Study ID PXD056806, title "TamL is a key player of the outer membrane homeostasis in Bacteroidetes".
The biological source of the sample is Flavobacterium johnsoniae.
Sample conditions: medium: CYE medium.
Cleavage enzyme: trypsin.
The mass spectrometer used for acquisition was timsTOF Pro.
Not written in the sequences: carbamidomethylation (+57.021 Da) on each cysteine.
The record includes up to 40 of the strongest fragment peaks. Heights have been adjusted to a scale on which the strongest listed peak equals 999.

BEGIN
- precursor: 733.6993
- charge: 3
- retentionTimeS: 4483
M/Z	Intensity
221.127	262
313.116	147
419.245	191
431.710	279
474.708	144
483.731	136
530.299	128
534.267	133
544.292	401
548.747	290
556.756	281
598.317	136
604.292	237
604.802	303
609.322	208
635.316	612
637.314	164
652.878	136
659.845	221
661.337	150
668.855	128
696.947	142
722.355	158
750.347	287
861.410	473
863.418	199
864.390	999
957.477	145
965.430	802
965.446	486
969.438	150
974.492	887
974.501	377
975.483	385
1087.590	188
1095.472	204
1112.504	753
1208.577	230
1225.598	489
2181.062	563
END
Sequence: MDKNTTGLLLFTNDTDMIR, almost certain
PTMs: none; Chemical formula: C93H155N25O32S2; Explained intensity: 60%; Observed mass: 2198.076 Da
Ion assignments:
y(7): 864.39
y(8): 965.43
y(9): 1112.50
y(5): 635.32
y(10): 1225.60
b(8): 861.41
b(10)(2+): 544.29
b(9): 974.50
y(6): 750.35
y(9)(2+): 556.76
y(10)-18(2+): 604.29
y(10)-17: 1208.58
b(12)-17(2+): 659.85
b(11)-17(2+): 609.32
y(9)-17: 1095.47
y(3): 419.25
b(10): 1087.59
y(11)-17(2+): 661.34
b(9)-17: 957.48
y(8)-17(2+): 474.71
y(4): 534.27